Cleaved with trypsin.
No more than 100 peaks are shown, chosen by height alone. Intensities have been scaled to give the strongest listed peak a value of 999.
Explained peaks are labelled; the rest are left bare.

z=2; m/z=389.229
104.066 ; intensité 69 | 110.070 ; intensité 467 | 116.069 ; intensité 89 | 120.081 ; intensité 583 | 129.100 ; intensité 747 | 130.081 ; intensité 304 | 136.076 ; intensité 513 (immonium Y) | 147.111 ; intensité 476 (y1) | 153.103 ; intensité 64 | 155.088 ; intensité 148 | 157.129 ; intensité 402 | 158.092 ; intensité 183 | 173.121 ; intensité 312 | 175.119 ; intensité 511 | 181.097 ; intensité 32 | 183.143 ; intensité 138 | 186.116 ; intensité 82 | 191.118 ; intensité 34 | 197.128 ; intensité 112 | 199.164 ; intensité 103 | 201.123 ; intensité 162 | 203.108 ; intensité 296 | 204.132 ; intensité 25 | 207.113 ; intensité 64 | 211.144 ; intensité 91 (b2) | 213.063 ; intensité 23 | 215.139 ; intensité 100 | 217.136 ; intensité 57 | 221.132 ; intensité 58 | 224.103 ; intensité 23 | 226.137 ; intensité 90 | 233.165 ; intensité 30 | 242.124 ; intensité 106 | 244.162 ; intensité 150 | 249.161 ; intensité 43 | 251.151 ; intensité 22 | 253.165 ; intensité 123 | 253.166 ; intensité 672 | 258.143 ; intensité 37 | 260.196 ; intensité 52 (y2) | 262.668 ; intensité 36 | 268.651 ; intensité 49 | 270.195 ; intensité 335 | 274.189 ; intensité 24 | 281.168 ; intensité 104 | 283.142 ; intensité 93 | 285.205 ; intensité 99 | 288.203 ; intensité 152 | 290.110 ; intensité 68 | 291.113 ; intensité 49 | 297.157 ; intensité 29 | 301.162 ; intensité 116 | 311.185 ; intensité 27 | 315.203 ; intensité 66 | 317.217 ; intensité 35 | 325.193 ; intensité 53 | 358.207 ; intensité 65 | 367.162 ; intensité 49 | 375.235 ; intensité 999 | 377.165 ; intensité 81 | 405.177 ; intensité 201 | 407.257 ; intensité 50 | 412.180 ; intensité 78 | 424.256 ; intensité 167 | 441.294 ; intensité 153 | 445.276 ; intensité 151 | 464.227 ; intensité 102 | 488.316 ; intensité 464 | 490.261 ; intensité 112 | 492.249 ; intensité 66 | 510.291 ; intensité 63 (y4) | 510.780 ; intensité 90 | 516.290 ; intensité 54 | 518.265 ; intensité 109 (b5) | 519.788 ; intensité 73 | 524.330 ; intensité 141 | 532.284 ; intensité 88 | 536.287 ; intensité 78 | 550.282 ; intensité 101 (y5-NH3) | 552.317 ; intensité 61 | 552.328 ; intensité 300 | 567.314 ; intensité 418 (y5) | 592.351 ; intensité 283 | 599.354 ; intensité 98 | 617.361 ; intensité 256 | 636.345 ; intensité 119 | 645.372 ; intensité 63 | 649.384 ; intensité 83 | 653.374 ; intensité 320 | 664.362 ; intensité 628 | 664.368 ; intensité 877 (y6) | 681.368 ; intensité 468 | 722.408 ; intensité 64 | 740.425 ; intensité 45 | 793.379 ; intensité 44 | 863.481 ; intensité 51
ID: LPGSYIK (fairly high, 95%)
Elemental formula: C37H60N8O10; Explained intensity: 16%; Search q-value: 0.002; Observed mass: 776.443 Da; Stretches of unproven order: S4-Y5